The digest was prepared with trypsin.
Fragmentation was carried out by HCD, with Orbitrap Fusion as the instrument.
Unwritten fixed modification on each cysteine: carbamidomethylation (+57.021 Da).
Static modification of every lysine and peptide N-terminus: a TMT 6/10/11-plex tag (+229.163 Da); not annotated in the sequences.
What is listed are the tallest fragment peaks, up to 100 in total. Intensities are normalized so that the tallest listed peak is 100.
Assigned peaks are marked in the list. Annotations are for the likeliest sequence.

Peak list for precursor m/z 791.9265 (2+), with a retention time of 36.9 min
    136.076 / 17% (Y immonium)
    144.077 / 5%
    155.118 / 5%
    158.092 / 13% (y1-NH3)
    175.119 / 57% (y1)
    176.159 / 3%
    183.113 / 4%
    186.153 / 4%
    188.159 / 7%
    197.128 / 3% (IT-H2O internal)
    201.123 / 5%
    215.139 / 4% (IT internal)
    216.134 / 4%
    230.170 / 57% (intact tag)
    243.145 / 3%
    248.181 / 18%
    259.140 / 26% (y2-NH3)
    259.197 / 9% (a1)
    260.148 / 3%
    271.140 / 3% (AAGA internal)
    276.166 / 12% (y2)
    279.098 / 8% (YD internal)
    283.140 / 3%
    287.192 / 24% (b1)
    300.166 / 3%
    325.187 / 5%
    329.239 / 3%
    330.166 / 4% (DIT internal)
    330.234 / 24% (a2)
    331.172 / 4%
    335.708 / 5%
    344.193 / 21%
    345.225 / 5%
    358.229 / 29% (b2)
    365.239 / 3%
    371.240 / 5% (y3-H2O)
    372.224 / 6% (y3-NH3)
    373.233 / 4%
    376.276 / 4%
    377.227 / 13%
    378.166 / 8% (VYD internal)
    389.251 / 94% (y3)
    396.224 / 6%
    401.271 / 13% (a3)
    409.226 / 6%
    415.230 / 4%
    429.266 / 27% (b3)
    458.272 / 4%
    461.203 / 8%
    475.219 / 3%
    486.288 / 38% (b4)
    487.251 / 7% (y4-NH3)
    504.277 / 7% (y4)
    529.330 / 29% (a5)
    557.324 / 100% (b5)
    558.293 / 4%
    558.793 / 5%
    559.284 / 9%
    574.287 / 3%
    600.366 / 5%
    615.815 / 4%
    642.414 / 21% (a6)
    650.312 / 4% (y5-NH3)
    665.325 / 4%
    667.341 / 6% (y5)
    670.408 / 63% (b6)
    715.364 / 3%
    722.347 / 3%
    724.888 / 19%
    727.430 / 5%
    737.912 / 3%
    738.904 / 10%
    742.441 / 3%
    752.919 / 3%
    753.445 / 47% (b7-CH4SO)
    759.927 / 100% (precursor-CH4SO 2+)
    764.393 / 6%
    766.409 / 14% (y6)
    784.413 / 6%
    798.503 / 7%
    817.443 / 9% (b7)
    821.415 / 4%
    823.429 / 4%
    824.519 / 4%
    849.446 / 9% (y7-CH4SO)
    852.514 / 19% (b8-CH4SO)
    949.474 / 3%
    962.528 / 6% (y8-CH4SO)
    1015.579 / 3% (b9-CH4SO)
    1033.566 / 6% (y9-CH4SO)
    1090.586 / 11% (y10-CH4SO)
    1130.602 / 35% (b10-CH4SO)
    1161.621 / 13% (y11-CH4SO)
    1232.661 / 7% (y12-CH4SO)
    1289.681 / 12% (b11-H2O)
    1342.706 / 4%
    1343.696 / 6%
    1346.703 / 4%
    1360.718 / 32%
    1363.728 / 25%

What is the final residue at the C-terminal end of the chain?
Arginine, written R.

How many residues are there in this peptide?
13 amino acid residues.

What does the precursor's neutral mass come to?
That works out to 1581.838 Da: (m/z − 1.00728) × 2.

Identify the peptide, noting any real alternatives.
GAAGALM[Oxidation]VYDITR
Conf.: 99%

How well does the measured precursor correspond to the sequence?
-0.2 ppm, based on a calculated m/z of 791.9267.